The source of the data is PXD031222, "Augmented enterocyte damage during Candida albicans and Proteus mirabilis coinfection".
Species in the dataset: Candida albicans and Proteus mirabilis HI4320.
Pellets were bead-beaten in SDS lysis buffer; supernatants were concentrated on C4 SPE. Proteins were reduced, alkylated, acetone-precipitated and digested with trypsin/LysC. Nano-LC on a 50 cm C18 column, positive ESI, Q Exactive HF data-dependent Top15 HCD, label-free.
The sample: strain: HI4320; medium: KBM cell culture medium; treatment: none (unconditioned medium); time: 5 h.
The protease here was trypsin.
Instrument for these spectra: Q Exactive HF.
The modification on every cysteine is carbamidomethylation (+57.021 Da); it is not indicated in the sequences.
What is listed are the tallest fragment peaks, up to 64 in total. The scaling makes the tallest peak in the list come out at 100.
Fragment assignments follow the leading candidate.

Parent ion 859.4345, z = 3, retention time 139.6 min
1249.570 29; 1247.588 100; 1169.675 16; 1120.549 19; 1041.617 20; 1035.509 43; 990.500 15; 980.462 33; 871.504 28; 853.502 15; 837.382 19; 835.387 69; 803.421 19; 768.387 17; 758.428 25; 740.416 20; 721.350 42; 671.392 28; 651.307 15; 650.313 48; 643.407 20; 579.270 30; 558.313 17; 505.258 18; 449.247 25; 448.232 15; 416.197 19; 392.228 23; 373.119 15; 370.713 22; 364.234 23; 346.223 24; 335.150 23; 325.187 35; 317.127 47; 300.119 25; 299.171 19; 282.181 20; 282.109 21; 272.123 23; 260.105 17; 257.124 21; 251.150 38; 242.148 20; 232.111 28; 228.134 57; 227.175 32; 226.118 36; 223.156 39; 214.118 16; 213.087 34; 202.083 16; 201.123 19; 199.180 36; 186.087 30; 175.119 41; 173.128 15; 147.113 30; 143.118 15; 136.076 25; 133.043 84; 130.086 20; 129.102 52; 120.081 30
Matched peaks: 175.119 y1, 335.150 y2, 448.232 y3, 579.270 y4, 650.313 y5, 721.350 y6, 835.387 y7, 1035.509 y9, 1247.588 y11, 251.150 b2, 364.234 b3, 558.313 b5, 671.392 b6, 758.428 b7, 871.504 b8, 1041.617 b10, 1169.675 b11, 346.223 b3-H2O, 242.148 b4-H2O 2+, 740.416 b7-H2O, 370.713 b7-H2O 2+, 853.502 b8-H2O, 990.500 b19-H2O 2+, 223.156 a2, 643.407 a6, 173.128 internal IS-CO, 186.087 internal GQ, 199.180 internal IL-CO, 201.123 internal IS, 213.087 internal PD, 227.175 internal IL, 228.134 internal IN, 257.124 internal NAA, 282.109 internal PDS-H2O, 299.171 internal LGQ, 300.119 internal PDS, 373.119 internal CPD, 133.043 imm. C(cam)
Suggested sequence: HILHGISLLGQCPDSINAAMICR
Chance of being right: 99%
Precursor error: -0.2 ppm
Backbone bonds with an ion: 17 of 22
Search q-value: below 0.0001
Organism: Proteus mirabilis
Residues whose order the peaks leave open: H1-I2, H4-G5, L9-G10, P13-D14, S15-I16